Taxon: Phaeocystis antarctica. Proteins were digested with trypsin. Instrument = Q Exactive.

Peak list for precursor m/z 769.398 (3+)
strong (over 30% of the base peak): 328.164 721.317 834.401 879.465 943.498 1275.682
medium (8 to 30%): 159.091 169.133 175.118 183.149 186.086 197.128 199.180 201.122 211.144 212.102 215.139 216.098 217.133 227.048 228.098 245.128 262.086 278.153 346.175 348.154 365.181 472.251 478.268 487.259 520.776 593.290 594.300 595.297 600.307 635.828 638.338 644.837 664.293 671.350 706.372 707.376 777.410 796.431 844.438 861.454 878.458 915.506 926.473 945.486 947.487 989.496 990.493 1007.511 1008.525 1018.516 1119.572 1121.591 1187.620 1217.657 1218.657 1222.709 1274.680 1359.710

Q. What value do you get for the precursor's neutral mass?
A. In daltons, 2305.172, from (m/z − 1.00728) × 3.

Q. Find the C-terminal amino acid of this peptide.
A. K (lysine).

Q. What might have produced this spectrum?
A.
* TNVERPVFPFTAIIGQEEMK: very high

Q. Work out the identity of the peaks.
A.
y2 +MK 278.153
y5 +QEE 664.293
y6 +G 721.317
y7 +I 834.401
y8 +I 947.487
y9 +A 1018.516
y10 +T 1119.572
b2 +TN 216.098
b5 +VER 600.307
b7 +PV 796.431
b8 +F 943.498
b8²⁺ 472.251
b9²⁺ +P 520.776
b10 +F 1187.620
b11²⁺ +T 644.837
b12 +A 1359.710
b8-NH3 926.473
b11-H2O²⁺ 635.828
b12-H2O²⁺ 671.350
a8 915.506
int PFT-H2O 328.164
int PFT 346.175

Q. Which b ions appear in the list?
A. b2, b5, b7, b8, b9, b10, b11 and b12.

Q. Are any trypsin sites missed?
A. Count: 0.

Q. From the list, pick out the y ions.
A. y2, y5, y6, y7, y8, y9 and y10.

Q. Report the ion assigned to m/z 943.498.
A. mz=943.498; ion=b8; description=the first 8 residues (TNVERPVF), charge 1+